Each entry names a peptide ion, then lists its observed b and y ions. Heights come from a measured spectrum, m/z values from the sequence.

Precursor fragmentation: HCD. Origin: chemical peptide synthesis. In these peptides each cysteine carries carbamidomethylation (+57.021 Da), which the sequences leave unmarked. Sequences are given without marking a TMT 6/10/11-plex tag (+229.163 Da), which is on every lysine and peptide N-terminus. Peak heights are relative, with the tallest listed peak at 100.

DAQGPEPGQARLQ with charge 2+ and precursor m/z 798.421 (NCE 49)
-----
(147.076 13) y1
(260.160 7) y2
(345.197 100) b1
(416.234 30) b2
(487.299 3) y4
(544.293 25) b3
(601.314 24) b4
(672.379 2) y6
(698.367 3) b5
(769.432 11) y7
(827.410 8) b6
(1052.548 1) y10
(1251.644 2) y12
-----

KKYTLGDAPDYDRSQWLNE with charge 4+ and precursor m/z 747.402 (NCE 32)
-----
(148.060 17) y1
(262.103 31) y2
(294.218 1) b1(2+)
(375.187 4) y3
(403.604 2) b4(3+)
(441.299 3) b5(3+)
(460.306 2) b6(3+)
(472.847 3) b2(2+)
(498.648 53) b7(3+)
(522.327 22) b8(3+)
(554.378 5) b3(2+)
(554.678 2) b9(3+)
(587.428 2) b1
(593.020 11) b10(3+)
(604.902 6) b4(2+)
(661.444 7) b5(2+)
(685.717 2) b12(3+)
(689.955 4) b6(2+)
(737.751 7) b13(3+)
(747.468 100) b7(2+)
(766.761 8) b14(3+)
(782.987 28) b8(2+)
(809.448 63) b15(3+)
(871.474 52) b16(3+)
(889.027 15) b10(2+)
(909.169 27) b17(3+)
(947.183 10) b18(3+)
(1028.072 4) b12(2+)
(1047.485 1) y8
(1210.549 2) y9
(1213.668 3) b15(2+)
-----

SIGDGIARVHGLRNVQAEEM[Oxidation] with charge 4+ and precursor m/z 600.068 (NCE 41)
-----
(166.053 100) y1
(295.096 6) y2
(317.202 10) b1
(430.286 10) b2
(431.581 5) b11(3+)
(487.308 8) b3
(500.293 12) b8(2+)
(521.309 7) b13(3+)
(549.827 10) b9(2+)
(559.323 28) b14(3+)
(592.346 24) b15(3+)
(602.335 67) b4
(618.357 12) b10(2+)
(635.032 52) b16(3+)
(658.711 23) b17(3+)
(659.356 27) b5
(701.726 67) b18(3+)
(744.740 17) b19(3+)
(772.440 9) b6
-----

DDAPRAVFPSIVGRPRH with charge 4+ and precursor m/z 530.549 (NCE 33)
-----
(156.077 52) y1
(345.197 18) b1
(392.711 8) b5(2+)
(409.231 9) y3
(428.230 3) b6(2+)
(460.224 93) b2
(477.764 12) b7(2+)
(509.799 16) y9(2+)
(530.311 55) y14(3+)
(551.298 37) b8(2+)
(553.990 100) y15(3+)
(570.988 7) b14(3+)
(583.333 15) y10(2+)
(592.332 16) y16(3+)
(632.867 6) y11(2+)
(643.341 45) b10(2+)
(655.372 24) b16(3+)
(668.386 15) y12(2+)
(699.883 21) b11(2+)
(904.504 4) b15(2+)
-----

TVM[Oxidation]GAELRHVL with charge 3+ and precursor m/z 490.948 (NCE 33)
-----
(132.102 12) y1
(231.170 24) y2
(319.211 12) y5(2+)
(331.218 18) b1
(368.229 8) y3
(383.732 4) y6(2+)
(419.251 4) y7(2+)
(430.286 98) b2
(447.761 4) y8(2+)
(524.330 18) y4
(552.308 67) b8(2+)
(577.322 10) b3
(620.837 100) b9(2+)
(634.343 51) b4
(637.414 27) y5
(670.371 6) b10(2+)
(705.380 8) b5
(766.457 43) y6
(834.423 8) b6
(837.494 6) y7
(894.516 16) y8
-----